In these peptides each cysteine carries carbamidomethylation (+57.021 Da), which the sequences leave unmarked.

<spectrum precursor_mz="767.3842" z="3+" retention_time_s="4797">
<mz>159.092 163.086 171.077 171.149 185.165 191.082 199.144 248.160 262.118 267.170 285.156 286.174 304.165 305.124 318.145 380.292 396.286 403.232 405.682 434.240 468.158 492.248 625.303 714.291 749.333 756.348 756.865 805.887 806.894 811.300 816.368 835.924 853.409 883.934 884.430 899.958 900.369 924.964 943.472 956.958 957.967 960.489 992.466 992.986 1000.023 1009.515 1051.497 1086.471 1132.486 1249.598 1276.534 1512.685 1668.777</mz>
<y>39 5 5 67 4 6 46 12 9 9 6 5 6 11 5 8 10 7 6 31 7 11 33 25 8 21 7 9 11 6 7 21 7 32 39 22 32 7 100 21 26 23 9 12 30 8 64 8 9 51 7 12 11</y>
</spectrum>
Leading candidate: VVSTFGVVFDPDRGQFDWTK (very likely, 90%)
Mods: none; Formula: C107H154N26O31; Monoisotopic mass: 2299.1273 Da; Protein: Chromodomain-helicase-DNA-binding protein 9 (CHD9, Q3L8U1); Residues: 1849-1868; Organism: Homo sapiens; Order taken from the database: T4-F5, G6-V7, F9-D10, P11-D17, T19-K20
Annotation:
248.160: y2
434.240: y3
1249.598: y10
625.303: y10^2+
756.348: y12^2+
805.887: y13^2+
883.934: y15^2+
1051.497: y18^2+
199.144: b2
286.174: b3
171.149: a2
304.165: int. FGV
403.232: int. FGVV
159.092: immonium W
884.430: y15^2+ 13C

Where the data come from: The sample analysed here came from Homo sapiens. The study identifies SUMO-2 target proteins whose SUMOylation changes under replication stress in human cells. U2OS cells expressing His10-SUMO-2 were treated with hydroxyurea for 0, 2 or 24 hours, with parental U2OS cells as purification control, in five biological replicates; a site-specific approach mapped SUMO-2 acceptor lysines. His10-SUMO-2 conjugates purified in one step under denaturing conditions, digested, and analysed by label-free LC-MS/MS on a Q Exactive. Experimental condition: strain: U2OS; treatment: hydroxyurea; time: 2 h; extract: His10-SUMO-2 conjugate purification (denaturing). Digestion of the proteins employed trypsin. The technique used to fragment the peptides was HCD.